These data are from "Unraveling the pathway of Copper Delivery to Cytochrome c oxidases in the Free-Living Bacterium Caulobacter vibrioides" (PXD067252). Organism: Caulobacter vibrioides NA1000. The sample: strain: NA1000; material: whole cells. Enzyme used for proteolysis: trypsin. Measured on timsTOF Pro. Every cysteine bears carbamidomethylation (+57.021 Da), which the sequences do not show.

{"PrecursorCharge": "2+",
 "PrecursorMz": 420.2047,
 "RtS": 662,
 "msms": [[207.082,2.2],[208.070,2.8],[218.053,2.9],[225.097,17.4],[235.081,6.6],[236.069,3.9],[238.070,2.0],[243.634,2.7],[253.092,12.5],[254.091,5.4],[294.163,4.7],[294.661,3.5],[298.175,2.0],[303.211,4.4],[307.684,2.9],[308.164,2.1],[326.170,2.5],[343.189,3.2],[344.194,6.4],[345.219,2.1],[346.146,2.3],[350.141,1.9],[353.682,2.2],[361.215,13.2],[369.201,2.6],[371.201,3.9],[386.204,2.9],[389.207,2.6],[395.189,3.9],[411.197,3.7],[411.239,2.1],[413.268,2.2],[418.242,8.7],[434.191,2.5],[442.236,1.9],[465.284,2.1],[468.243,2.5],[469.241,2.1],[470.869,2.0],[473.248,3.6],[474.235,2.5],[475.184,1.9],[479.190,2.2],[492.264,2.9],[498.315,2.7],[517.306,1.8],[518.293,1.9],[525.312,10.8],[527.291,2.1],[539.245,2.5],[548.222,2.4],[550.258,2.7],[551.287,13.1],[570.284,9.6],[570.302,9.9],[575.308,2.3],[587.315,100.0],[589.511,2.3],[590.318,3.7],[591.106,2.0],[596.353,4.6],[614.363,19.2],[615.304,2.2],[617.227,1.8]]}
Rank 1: DHPEVSR
Certainty: medium, 70%
Neutral mass: 838.395 Da
What each peak is: 225.097 is a2+, 235.081 is b2-H2O+, 253.092 is b2+, 294.163 is y5++, 326.170 is internal PEV, 344.194 is y3-NH3+, 350.141 is b3+, 353.682 is y6-H2O++, 361.215 is y3+, 411.197 is precursor-H2O++, 479.190 is b4+, 570.284 is y5-NH3+, 587.315 is y5+